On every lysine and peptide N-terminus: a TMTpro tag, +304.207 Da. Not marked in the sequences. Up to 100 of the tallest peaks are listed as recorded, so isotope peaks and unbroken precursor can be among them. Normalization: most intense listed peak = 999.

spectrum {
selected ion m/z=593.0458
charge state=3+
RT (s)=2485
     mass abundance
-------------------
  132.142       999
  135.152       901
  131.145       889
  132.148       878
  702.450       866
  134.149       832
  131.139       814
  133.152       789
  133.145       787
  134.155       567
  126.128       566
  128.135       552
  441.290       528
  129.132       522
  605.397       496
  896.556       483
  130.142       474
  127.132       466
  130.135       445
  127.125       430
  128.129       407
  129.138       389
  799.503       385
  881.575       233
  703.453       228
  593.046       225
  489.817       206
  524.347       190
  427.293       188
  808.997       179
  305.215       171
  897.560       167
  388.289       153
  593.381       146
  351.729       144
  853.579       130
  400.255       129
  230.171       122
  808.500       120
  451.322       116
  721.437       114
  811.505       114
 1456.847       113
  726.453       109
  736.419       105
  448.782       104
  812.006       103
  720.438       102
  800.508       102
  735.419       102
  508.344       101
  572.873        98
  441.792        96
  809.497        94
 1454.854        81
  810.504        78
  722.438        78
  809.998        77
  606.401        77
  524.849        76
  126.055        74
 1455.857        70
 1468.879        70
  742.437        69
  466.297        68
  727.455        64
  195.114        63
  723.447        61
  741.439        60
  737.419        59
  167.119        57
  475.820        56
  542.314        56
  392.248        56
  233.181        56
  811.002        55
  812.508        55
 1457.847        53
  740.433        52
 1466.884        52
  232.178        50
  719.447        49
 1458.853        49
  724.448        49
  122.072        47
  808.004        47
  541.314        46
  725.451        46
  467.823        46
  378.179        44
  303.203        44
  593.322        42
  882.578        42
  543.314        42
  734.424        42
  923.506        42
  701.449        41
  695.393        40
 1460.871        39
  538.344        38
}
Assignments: {"451.32": "y(1) +K", "508.34": "y(2) +G", "605.40": "y(3) +P", "303.20": "y(3)²⁺", "702.45": "y(4) +P", "351.73": "y(4)²⁺", "799.50": "y(5) +P", "400.26": "y(5)²⁺", "896.56": "y(6) +P", "448.78": "y(6)²⁺", "392.25": "b(1) +S", "881.58": "b(3) +GK", "441.29": "b(3)²⁺", "489.82": "b(4)²⁺ +P", "538.34": "b(5)²⁺ +P", "853.58": "a(3)", "593.05": "parent³⁺", "167.12": "int(PP-CO)", "195.11": "int(PP)", "305.22": "whole tag", "126.13": "tag reporter", "127.13": "tag reporter", "127.13": "tag reporter", "128.13": "tag reporter", "128.14": "tag reporter", "129.13": "tag reporter", "129.14": "tag reporter", "130.14": "tag reporter", "130.14": "tag reporter", "131.14": "tag reporter", "131.15": "tag reporter", "132.14": "tag reporter", "132.15": "tag reporter", "133.15": "tag reporter", "133.15": "tag reporter", "134.15": "tag reporter", "134.16": "tag reporter", "135.15": "tag reporter", "441.79": "b(3)²⁺ isotope", "593.38": "parent³⁺ isotope", "606.40": "y(3) isotope", "703.45": "y(4) isotope", "800.51": "y(5) isotope", "882.58": "b(3) isotope", "897.56": "y(6) isotope"}
Possible peptides:
1. SGKPPPPGK (99%)
PTMs: only the fixed ones | Mass error: +4.3 ppm | Share of listed intensity explained: 80% | Bonds covered: 7 of 8 | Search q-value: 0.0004 | Protein's organism: Mus musculus | Order not fixed by the main ion series: G2-K3

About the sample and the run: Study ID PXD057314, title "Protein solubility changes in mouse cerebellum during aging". Sample origin: Mus musculus. Experimental condition: run type: fraction series; material: cerebellum; fraction: 20. Cleavage enzyme: trypsin. The fragmentation method was HCD, and the measurements were made on Orbitrap Exploris 480.